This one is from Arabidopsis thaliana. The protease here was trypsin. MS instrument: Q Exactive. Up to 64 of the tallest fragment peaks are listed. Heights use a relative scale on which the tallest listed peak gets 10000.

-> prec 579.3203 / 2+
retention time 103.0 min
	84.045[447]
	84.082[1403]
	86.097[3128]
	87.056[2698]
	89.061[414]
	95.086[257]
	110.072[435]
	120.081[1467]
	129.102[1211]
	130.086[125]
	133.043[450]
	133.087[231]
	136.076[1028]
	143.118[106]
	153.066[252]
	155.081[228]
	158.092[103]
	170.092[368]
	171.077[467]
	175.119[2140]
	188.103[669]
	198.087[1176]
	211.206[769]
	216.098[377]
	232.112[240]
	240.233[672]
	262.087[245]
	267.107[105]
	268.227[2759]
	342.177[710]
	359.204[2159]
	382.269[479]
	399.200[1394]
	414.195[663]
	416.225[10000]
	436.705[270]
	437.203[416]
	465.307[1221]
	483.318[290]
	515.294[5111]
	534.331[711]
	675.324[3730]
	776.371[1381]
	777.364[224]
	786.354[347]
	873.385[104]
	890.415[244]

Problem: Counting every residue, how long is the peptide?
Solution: 9 residues long.

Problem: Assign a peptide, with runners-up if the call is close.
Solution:
1. [Myristoyl]-GNTC[Carbamidomethyl]VGPSR (prob. 0.90)

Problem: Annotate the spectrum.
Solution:
| m/z | ion |
|---|---|
| 87.06 | imm N |
| 133.04 | imm C(cam) |
| 155.08 | internal GP |
| 158.09 | y(1)-NH3 |
| 175.12 | y(1) |
| 188.10 | internal NT-CO |
| 198.09 | internal NT-H2O |
| 216.10 | internal NT |
| 240.23 | a(1) |
| 262.09 | internal TC[Carbamidomethyl] |
| 268.23 | b(1) |
| 342.18 | y(3)-NH3 |
| 359.20 | y(3) |
| 382.27 | b(2) |
| 399.20 | y(4)-NH3 |
| 416.23 | y(4) |
| 436.71 | y(8)-H2O^2 |
| 465.31 | b(3)-H2O |
| 483.32 | b(3) |
| 515.29 | y(5) |
| 675.32 | y(6) |
| 776.37 | y(7) |
| 873.39 | y(8)-NH3 |
| 890.42 | y(8) |